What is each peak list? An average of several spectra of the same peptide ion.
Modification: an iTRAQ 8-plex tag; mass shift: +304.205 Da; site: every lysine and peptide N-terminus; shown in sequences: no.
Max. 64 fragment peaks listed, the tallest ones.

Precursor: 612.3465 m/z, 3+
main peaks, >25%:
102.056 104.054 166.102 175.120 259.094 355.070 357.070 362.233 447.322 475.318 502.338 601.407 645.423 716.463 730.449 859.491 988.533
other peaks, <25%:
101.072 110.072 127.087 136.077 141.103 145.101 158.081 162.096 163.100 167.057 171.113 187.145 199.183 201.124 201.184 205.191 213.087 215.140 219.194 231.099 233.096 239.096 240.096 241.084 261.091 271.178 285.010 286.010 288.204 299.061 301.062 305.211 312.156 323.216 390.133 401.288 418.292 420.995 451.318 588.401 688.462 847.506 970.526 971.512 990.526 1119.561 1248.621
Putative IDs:
1. GIIGAMEEEVTLLR, probability 99%
Modified residues: only the fixed ones
Bonds covered: 13 of 13
Source protein: 5'-methylthioadenosine/S-adenosylhomocysteine nucleosidase (mtnN, P0AF12)
Position in protein: 4-17
Organism: Escherichia coli
Marked peaks: 175.120 y1, 288.204 y2, 401.288 y3, 502.338 y4, 601.407 y5, 730.449 y6, 859.491 y7, 988.533 y8, 1119.561 y9, 362.233 b1, 475.318 b2, 588.401 b3, 645.423 b4, 716.463 b5, 847.506 b6, 271.178 y2-NH3, 970.526 y8-H2O, 971.512 y8-NH3, 447.322 a2, 688.462 a5, 171.113 internal-IG, 187.145 internal-TL-CO, 201.124 internal-VT, 215.140 internal-TL, 231.099 internal-EE-CO, 233.096 internal-ME-CO, 241.084 internal-EE-H2O, 259.094 internal-EE, 261.091 internal-ME, 390.133 internal-MEE, 102.056 E immonium, 104.054 M immonium, 305.211 cleaved tag

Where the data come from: The biological source of the sample is Escherichia coli. MS/MS fragmentation: HCD.